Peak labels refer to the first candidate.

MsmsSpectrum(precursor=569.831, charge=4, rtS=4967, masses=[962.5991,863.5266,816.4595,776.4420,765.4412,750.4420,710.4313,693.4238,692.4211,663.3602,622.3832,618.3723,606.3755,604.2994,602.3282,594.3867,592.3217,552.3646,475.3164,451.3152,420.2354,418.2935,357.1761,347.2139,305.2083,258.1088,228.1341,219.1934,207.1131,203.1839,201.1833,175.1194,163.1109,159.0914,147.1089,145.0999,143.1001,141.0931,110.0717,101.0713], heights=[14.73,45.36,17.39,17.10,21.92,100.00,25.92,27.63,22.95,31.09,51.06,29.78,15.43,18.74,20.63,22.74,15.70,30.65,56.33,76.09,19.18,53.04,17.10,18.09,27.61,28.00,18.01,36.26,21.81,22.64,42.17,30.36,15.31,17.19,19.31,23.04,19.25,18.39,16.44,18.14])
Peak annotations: y1 451.3152, y2 552.3646, y4 710.4313, b1 418.2935, b2 475.3164, b3 622.3832, b4 693.4238, b5 750.4420, b6 863.5266, b7 962.5991, y4-H2O 692.4211, a3 594.3867, internal VQ 228.1341, internal QE 258.1088, internal VQE 357.1761, imm. Q 101.0713
Possible peptides:
1. [+304.2054]-LGFAGLVQEISFGTTK[+304.2054] (firm, 99%)
Modified residues: an iTRAQ 8-plex tag on the N-terminus and an iTRAQ 8-plex tag on K16; Formula: C91[13C]14H170N24[15N]2O29; Matched intensity: 53%; Bonds covered: 10 of 15; Protein: T-complex protein 1 subunit epsilon (CCT5, P48643); Protein positions: 353-368; Neutral mass: 2275.295 Da

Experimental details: Species: Homo sapiens. Tissue ground in liquid nitrogen, extracted in SDS/DTT/Tris buffer at 95 °C with sonication, tryptic digestion, iTRAQ labelling, LC-MS/MS on a Q Exactive. Experimental condition: material: uterosacral ligament connective tissue. The proteins had been digested by trypsin. Spectra from Q Exactive.